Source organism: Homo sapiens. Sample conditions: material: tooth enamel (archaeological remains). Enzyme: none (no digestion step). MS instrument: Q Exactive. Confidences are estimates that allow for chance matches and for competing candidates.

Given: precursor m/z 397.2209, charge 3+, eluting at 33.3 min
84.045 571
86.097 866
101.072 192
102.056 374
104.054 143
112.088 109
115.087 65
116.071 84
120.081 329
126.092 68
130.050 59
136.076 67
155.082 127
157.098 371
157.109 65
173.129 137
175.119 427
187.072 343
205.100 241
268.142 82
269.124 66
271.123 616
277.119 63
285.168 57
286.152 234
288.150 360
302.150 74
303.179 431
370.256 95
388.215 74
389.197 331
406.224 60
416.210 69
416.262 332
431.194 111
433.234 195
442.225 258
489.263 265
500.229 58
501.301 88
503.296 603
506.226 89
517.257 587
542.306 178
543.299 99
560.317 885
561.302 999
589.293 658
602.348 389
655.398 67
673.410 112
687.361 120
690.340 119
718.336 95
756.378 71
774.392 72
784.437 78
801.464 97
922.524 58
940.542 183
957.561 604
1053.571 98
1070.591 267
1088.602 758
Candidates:
  TMRQLGSLQR (prob. 99%)
Mods: none
Elemental formula: C48H88N18O15S
Calculated mass: 1188.6397 Da
Precursor error: +1.0 ppm
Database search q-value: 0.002
Neutral mass: 1188.641 Da
Residues whose order the peaks leave open: none
Fragment annotation:
560.317: y5
86.097: imm. L/I
1088.602: y9
957.561: y8
503.296: y4
517.257: b4
84.045: imm. Q-NH3
303.179: y2
175.119: y1
288.150: internal MR
416.262: y3
389.197: b3
1070.591: y9-H2O
489.263: a4
205.100: a2
286.152: y2-NH3
101.072: imm. Q
940.542: y8-NH3
542.306: y5-H2O
104.054: imm. M
687.361: b6
112.088: imm. R-NH3
801.464: y7
784.437: y7-NH3
774.392: b7
756.378: b7-H2O
416.210: internal MRQ
655.398: y6-H2O
157.109: y1-H2O
500.229: b4-NH3
285.168: y2-H2O